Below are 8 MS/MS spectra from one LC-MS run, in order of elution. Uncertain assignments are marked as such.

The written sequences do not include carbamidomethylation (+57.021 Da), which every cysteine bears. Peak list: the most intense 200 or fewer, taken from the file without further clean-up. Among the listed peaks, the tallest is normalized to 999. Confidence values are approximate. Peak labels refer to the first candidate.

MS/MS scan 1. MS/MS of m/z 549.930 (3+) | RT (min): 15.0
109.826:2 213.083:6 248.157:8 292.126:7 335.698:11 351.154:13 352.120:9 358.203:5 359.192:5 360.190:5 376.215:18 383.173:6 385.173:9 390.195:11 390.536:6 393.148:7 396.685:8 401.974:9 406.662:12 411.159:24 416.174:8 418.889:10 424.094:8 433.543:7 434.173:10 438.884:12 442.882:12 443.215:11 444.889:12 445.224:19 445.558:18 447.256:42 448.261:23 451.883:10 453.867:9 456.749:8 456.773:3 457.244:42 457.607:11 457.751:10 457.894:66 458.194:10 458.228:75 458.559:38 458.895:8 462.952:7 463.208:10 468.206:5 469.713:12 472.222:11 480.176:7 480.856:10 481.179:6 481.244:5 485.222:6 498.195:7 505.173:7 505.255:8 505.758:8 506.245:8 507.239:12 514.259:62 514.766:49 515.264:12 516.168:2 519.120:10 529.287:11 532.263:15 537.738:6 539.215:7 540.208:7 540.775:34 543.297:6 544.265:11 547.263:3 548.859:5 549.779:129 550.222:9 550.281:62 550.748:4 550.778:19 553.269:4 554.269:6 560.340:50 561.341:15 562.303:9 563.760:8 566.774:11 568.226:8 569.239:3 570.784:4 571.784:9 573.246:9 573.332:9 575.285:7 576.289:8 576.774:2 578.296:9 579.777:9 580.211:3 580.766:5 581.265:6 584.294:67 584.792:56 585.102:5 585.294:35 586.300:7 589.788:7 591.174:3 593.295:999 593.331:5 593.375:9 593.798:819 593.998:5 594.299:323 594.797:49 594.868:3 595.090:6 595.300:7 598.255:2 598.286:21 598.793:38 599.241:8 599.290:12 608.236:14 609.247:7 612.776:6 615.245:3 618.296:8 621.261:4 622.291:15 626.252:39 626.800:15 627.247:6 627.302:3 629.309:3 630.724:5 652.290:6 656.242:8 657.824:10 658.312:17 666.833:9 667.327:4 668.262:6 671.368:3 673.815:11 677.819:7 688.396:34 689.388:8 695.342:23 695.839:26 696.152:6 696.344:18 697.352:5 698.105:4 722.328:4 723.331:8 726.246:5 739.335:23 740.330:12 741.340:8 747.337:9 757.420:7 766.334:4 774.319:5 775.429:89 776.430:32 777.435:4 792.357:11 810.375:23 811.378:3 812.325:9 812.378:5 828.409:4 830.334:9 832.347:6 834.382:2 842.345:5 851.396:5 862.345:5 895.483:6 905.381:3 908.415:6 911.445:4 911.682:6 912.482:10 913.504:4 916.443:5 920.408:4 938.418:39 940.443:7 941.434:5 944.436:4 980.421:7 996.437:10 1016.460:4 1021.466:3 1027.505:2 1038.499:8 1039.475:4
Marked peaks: -
First choice: not identified

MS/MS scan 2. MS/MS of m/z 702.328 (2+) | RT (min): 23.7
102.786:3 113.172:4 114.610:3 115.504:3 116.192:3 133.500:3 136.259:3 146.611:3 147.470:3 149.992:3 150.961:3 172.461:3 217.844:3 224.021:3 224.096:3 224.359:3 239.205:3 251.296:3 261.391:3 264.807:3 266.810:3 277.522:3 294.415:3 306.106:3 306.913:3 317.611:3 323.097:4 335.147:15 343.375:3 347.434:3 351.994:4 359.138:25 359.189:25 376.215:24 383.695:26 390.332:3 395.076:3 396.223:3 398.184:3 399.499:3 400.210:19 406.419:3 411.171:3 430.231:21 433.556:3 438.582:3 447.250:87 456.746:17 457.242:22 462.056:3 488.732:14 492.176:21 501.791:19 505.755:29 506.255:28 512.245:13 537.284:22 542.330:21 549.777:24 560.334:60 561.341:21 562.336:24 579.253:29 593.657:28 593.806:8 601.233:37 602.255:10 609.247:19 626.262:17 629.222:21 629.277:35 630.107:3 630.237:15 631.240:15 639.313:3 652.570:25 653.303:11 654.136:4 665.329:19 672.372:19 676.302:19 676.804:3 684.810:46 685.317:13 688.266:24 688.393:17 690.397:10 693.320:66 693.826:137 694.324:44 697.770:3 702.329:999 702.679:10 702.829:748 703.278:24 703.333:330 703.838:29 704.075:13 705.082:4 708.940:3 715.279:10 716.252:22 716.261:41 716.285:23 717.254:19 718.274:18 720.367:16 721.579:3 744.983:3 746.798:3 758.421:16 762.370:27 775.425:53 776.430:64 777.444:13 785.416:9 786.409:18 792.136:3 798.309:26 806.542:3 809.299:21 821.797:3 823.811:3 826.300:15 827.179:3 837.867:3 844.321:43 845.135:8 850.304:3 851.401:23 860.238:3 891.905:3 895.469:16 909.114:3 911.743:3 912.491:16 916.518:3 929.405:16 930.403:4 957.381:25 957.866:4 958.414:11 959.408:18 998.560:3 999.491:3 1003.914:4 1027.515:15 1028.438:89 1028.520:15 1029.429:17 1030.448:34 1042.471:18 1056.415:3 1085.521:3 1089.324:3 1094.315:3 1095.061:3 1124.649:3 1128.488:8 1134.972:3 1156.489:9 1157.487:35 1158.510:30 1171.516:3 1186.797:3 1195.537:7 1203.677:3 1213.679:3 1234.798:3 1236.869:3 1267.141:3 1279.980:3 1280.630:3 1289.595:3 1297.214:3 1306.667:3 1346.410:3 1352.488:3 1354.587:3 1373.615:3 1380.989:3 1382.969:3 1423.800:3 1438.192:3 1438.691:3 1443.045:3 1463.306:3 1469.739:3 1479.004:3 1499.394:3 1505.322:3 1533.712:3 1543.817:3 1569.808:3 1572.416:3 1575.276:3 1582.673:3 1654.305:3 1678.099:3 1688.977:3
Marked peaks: -
First choice: no confident match

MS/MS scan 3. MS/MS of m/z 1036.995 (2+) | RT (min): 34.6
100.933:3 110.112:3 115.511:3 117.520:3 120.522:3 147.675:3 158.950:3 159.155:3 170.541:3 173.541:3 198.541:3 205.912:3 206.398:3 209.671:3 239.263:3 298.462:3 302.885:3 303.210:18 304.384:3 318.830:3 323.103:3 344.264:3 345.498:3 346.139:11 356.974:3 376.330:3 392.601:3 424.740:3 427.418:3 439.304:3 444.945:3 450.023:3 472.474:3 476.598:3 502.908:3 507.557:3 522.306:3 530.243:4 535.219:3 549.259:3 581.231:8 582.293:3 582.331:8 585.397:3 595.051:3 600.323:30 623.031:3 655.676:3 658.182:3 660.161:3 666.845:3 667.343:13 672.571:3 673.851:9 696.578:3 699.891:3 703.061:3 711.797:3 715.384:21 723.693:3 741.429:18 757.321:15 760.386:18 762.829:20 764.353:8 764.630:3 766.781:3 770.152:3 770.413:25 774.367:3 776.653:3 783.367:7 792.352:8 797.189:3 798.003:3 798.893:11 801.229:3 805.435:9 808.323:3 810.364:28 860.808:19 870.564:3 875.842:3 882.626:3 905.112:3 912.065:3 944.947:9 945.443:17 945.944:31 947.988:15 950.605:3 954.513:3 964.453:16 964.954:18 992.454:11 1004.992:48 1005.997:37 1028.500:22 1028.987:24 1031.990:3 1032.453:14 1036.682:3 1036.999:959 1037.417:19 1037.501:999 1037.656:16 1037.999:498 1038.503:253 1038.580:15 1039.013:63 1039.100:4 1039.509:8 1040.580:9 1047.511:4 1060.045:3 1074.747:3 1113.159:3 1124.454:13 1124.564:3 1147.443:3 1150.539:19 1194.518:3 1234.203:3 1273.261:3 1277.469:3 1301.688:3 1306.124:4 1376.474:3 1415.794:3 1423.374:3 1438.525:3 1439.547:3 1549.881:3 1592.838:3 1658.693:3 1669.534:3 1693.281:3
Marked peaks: 1037.50 = precursor++ 13C, 1037.00 = precursor++, 1038.00 = precursor++ 13C2, 1038.50 = precursor++ 13C3, 945.94 = y15++ 13C2, 810.36 = b7, 1028.50 = precursor-NH3++, 1150.54 = y9, 303.21 = y2, 945.44 = y15++ 13C, 798.89 = y13++, 992.45 = b9-H2O, 805.44 = y6, 944.95 = y15++, 792.35 = b7-H2O
First choice: ALYEGEFLSEEM(ox)NQLRK
P(correct): 90%
Bond coverage: 6 of 16
Taxon: Mycobacterium phage

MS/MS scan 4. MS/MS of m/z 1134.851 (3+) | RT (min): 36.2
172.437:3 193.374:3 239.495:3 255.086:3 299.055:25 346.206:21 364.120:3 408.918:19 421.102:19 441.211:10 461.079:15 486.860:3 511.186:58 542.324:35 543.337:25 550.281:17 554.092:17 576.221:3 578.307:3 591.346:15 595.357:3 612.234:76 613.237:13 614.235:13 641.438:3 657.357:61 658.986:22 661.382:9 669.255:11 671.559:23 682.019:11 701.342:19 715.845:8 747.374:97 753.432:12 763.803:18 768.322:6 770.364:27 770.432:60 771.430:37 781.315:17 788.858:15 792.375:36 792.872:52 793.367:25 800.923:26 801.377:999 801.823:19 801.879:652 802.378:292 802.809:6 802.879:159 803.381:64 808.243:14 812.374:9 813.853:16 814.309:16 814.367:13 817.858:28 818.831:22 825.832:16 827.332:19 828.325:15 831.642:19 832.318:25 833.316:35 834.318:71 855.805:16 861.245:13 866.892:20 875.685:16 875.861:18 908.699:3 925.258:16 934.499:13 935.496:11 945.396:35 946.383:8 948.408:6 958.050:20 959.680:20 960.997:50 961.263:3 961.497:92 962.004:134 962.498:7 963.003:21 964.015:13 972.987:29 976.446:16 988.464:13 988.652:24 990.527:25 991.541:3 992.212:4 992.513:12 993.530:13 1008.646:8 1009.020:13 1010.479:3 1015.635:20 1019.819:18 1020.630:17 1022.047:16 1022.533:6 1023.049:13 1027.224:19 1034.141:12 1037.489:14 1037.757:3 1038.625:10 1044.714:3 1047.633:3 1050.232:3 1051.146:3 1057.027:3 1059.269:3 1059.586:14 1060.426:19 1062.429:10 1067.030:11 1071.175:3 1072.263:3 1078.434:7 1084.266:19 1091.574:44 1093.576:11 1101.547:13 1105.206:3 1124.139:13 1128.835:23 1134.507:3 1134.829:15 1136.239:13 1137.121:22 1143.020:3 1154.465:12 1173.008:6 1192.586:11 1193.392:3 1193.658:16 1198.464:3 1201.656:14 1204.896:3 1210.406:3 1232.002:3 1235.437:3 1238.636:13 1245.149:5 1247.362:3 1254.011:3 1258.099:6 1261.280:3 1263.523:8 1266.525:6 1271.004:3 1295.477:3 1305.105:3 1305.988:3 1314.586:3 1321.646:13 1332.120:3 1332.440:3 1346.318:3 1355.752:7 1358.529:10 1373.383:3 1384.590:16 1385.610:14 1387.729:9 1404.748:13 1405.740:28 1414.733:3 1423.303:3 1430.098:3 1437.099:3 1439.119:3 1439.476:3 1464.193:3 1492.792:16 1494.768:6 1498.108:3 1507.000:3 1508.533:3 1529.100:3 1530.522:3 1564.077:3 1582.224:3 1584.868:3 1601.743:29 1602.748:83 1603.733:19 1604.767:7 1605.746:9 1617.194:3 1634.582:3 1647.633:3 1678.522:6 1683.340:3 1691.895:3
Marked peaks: -
First choice: unassigned

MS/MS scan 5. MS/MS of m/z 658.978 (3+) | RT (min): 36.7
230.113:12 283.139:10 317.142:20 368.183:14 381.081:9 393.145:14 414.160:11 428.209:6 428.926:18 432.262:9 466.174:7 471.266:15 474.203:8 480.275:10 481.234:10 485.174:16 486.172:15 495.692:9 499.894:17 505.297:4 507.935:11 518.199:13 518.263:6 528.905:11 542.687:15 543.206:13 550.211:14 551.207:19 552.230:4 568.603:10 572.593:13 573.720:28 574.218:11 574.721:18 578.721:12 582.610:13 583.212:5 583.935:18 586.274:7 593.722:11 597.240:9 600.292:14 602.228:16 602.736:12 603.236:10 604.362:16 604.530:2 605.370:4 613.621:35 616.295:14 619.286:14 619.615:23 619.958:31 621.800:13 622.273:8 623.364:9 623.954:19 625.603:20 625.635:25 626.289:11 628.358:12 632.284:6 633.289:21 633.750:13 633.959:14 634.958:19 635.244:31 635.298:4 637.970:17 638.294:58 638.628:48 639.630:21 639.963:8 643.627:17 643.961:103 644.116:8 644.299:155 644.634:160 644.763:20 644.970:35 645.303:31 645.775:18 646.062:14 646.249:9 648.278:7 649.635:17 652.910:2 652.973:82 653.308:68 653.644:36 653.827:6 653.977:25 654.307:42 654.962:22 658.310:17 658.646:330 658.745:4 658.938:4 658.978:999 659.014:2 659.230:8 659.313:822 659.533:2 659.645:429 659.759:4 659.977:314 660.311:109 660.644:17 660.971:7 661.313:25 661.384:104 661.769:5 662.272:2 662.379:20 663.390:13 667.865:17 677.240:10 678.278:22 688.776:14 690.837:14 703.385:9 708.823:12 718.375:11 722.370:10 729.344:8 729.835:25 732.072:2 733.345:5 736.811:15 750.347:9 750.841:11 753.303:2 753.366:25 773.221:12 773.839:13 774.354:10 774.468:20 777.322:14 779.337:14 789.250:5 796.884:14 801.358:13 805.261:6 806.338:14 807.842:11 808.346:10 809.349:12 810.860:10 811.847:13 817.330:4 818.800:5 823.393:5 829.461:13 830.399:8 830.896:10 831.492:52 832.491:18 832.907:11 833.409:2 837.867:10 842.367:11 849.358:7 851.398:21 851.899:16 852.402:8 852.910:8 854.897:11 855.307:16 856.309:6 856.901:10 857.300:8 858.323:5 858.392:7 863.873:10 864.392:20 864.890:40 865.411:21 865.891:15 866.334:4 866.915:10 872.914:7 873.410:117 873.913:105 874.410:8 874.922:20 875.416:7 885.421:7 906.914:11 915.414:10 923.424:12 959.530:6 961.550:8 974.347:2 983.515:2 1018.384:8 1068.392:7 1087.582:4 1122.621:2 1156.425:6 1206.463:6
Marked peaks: -
First choice: unidentified

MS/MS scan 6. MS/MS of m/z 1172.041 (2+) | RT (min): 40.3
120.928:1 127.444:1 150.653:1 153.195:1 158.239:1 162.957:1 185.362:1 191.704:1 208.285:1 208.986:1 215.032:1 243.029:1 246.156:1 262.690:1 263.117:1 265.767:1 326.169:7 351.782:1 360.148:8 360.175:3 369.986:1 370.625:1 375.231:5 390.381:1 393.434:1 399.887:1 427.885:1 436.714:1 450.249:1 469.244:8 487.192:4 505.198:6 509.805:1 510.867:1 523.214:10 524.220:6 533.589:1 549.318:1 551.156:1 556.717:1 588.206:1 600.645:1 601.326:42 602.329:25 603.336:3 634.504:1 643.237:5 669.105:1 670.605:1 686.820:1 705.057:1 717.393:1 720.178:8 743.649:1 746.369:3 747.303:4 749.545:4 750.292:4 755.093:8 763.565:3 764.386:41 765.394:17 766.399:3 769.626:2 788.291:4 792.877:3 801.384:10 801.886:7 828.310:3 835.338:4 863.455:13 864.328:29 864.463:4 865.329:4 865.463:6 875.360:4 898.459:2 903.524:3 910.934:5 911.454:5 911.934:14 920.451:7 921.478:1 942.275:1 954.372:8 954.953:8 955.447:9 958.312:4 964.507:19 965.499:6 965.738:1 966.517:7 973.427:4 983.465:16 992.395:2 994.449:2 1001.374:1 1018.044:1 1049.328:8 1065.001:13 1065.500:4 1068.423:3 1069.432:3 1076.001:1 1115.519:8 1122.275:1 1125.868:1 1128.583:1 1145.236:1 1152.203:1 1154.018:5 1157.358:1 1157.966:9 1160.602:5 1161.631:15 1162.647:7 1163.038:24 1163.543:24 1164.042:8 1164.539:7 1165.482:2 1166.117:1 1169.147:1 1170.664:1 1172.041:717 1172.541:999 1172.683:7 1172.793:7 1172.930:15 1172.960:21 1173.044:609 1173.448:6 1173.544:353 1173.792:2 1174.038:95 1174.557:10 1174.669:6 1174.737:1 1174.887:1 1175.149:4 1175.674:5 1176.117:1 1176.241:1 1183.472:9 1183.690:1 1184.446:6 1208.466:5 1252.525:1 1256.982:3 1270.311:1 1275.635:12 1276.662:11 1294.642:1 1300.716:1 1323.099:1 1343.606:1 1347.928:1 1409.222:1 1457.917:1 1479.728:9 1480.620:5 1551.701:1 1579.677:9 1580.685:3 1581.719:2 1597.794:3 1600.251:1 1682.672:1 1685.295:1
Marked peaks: 1172.54 = precursor++ 13C, 1172.04 = precursor++, 601.33 = y5, 764.39 = y6, 864.33 = b9, 602.33 = y5 13C, 1163.04 = precursor-H2O++, 1163.54 = precursor-H2O++ 13C, 964.51 = y8, 765.39 = y6 13C, 863.46 = y7, 1275.64 = y11, 523.21 = b6, 1479.73 = y13, 1579.68 = b16, 1164.04 = precursor-H2O++ 13C2, 326.17 = int(PEV), 1164.54 = precursor-H2O++ 13C3, 505.20 = b6-H2O, 524.22 = b6 13C, 1160.60 = y10, 1480.62 = b15, 375.23 = y3, 910.93 = y16++, 864.46 = y7 13C, 865.33 = b9 13C, 746.37 = y6-H2O, 603.34 = y5 13C2, 766.40 = y6 13C2, 1580.69 = b16 13C, 1069.43 = b11 13C, 1068.42 = b11
First choice: GGTYGSPEDGFDPVTVYPEVTR
P(correct): 90%
Bond coverage: 9 of 21
Taxon: Mycobacterium phage

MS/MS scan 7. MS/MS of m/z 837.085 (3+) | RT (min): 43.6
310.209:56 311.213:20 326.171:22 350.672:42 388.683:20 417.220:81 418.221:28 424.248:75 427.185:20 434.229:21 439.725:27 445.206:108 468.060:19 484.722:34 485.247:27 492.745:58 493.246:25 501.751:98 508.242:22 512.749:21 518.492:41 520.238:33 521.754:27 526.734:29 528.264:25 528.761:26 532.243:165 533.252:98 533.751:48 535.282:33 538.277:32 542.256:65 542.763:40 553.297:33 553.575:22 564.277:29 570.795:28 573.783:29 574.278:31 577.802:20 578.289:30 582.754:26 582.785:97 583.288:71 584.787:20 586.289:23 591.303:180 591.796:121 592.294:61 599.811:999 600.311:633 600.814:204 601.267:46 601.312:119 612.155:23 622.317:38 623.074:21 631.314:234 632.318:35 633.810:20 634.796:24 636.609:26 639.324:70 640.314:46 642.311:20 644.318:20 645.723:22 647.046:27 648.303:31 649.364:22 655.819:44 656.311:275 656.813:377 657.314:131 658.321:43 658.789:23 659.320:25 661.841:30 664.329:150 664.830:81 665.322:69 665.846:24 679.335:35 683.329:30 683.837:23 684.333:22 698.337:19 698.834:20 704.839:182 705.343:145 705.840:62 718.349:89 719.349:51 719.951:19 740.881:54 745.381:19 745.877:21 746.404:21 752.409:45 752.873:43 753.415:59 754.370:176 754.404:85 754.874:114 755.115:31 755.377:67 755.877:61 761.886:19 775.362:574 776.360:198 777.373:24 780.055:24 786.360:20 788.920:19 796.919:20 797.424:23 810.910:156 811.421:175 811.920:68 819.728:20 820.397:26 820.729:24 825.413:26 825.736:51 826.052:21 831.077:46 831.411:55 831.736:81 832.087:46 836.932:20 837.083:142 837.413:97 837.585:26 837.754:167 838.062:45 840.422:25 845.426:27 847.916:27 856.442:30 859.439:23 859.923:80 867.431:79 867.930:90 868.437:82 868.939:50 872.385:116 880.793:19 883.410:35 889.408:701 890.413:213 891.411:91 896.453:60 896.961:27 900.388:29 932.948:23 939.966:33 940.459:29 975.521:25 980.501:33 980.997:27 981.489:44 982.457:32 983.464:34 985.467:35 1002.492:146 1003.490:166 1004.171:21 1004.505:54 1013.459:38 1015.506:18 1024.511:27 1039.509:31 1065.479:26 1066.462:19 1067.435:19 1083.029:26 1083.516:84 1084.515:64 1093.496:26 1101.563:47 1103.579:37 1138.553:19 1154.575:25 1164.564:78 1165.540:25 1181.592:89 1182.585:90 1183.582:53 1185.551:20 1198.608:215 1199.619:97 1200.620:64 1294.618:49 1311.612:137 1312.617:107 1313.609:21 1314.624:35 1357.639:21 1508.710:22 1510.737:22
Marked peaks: -
First choice: no confident match

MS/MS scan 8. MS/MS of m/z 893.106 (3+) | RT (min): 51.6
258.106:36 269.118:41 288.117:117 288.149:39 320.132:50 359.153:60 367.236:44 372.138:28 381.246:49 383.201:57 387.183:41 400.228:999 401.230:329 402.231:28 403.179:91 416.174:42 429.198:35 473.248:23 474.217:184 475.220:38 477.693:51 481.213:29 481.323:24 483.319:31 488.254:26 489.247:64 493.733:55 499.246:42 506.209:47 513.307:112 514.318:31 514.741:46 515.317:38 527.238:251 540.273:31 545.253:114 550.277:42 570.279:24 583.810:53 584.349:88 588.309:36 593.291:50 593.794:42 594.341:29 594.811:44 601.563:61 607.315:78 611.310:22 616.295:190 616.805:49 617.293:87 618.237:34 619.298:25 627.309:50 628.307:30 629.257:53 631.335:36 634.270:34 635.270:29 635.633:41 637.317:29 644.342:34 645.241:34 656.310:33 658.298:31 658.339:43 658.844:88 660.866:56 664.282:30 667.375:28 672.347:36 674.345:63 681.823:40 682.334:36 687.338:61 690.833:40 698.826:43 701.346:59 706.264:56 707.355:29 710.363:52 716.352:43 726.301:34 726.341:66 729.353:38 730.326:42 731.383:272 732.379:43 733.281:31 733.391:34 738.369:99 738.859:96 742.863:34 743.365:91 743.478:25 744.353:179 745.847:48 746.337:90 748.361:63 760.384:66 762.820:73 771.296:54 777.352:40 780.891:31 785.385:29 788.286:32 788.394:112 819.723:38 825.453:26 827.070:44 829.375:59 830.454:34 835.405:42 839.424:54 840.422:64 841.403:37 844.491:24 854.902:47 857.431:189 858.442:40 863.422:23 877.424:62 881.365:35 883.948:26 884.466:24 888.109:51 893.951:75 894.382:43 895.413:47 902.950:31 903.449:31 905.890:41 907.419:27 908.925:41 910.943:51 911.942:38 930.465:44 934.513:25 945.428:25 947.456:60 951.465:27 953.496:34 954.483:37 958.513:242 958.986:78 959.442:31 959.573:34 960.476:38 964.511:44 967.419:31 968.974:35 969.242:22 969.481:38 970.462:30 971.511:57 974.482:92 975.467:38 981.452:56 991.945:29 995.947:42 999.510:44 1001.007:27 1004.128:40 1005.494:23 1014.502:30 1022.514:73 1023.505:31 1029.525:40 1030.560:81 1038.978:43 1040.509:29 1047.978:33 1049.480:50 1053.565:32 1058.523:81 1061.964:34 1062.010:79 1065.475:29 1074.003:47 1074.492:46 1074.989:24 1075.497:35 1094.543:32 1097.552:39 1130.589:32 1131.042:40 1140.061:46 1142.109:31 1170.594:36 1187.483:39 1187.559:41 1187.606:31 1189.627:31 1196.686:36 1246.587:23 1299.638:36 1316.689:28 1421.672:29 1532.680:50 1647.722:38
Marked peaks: 400.23 = y3, 401.23 = y3 13C, 731.38 = y6, 527.24 = b6-H2O, 958.51 = y8, 616.30 = b7, 857.43 = b9, 474.22 = b5, 744.35 = b8, 288.12 = int(TDA), 545.25 = b6, 513.31 = y4, 403.18 = b4, 584.35 = y5, 617.29 = b7 13C, 1058.52 = y19-NH3++, 1022.51 = y18-H2O++, 726.34 = b8-H2O, 359.15 = int(TDAA), 383.20 = y3-NH3, 839.42 = b9-H2O, 910.94 = y16++, 506.21 = int(LMNM(ox)), 658.34 = y12++, 716.35 = a8, 732.38 = y6 13C, 387.18 = int(VTDA), 858.44 = b9 13C, 475.22 = b5 13C, 258.11 = int(DAA), 1170.59 = y11-NH3, 953.50 = b10-NH3, 1130.59 = y10, 1187.61 = y11, 402.23 = y3 13C2
First choice: SVTDAAAQILMNM(ox)QGTANLM(ox)AIPQR
P(correct): 55%
Runners-up: SVTDAAAQILM(ox)NMQGTANLM(ox)AIPQR (prob. 40%)
Taxon: Mycobacterium phage

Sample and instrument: The biological source of the sample is Mycobacterium phage Bxb1. The sample: material: purified phage particles; extract: SDS lysate, S-trap tryptic digest. Digested with trypsin. The instrument was timsTOF Pro 2.